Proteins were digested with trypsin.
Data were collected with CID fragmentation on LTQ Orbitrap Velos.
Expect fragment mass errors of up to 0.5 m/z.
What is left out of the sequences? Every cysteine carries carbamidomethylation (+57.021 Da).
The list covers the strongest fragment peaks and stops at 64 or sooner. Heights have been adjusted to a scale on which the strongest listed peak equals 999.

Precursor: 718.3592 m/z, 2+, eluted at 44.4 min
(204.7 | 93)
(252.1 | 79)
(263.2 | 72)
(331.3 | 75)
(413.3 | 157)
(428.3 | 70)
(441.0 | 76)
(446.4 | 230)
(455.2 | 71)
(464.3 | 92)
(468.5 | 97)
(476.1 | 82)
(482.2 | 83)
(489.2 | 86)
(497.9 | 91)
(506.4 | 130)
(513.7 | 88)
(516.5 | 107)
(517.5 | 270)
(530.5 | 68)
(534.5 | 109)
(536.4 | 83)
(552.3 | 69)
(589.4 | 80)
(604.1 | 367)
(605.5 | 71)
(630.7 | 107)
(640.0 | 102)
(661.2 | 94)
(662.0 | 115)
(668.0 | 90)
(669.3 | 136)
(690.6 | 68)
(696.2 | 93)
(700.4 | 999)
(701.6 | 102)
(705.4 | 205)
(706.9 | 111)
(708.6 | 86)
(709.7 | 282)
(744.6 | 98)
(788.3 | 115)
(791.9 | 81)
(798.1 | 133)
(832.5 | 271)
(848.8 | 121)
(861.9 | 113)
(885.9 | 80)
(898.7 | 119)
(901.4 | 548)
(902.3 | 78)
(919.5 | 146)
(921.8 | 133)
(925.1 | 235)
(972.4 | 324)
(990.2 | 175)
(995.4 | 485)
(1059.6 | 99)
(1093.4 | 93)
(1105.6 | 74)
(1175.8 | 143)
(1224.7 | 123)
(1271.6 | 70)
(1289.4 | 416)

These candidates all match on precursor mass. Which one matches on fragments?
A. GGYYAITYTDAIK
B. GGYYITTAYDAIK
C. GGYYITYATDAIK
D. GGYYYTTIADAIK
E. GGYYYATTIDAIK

D

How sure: 99%
Peak assignments: y3 331.3, y4 446.4, y5 517.5, y8 832.5, y9 995.4, b4 441.0, b5 604.1, b6 705.4, b8 919.5, b10 1105.6, b12 1289.4, y4-H2O 428.3, b7-H2O 788.3, b8-H2O 901.4, b9-H2O 972.4, b12-H2O 1271.6, a4 413.3, p-H2O++ 709.7, b8-H2O isotope 902.3